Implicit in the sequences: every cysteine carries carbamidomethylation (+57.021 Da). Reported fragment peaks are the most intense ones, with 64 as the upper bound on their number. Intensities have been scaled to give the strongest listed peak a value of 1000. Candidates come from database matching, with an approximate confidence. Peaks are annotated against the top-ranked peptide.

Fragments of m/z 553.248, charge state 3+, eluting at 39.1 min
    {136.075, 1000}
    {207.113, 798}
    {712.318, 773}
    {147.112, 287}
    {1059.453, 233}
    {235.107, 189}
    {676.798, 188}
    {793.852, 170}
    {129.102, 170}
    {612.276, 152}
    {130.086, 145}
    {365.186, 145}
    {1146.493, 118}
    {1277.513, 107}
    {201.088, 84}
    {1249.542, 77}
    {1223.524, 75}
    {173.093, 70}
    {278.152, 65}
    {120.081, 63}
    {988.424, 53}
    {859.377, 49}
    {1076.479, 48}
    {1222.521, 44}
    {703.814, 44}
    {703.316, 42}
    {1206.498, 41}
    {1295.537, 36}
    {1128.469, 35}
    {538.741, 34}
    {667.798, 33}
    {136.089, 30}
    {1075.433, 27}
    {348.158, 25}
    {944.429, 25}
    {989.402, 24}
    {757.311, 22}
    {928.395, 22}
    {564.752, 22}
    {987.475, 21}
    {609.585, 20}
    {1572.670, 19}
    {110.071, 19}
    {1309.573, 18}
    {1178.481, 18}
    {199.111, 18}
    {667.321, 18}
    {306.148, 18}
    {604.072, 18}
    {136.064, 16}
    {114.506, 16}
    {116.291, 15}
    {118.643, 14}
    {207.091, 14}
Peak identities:
y1	147.11
y2	278.15
y3	365.19
y6	757.31
y8	1076.48
y8^2	538.74
y9^2	612.28
y10^2	676.80
y11^2	712.32
y12^2	793.85
b2	235.11
b3	306.15
y1-H2O	129.10
y1-NH3	130.09
y3-NH3	348.16
y8-NH3	1059.45
y10-H2O^2	667.80
y11-H2O^2	703.32
y11-NH3^2	703.81
a2	207.11
int. AE-CO	173.09
int. AE	201.09
Imm-F	120.08
Imm-Y	136.08
Interpretation: AYAEFYRNYDSMK
Posterior probability: 0.99
PTMs: none
Intensity explained: 82%
Backbone bonds with an ion: 9 of 12
Protein match: Cytochrome c oxidase subunit 6C (Cox6c, Q9CPQ1)
Protein positions: 49-61
Taxon: Mus musculus
Stretches of unproven order: Y6-R7, N8-D10

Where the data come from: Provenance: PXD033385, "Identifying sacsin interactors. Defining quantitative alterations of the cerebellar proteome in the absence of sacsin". Species listed for the study: Homo sapiens and Mus musculus. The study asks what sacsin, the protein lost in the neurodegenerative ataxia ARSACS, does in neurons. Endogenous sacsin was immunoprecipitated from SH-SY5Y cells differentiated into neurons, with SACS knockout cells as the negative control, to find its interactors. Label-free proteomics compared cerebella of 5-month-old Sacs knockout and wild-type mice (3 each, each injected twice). Conditions of this sample: strain: C57BL/6; material: cerebellum; genotype: wild type; extract: whole tissue lysate (8 M urea); method: Orbitrap Exploris 480. The digest was prepared with trypsin. The spectra were recorded with HCD fragmentation.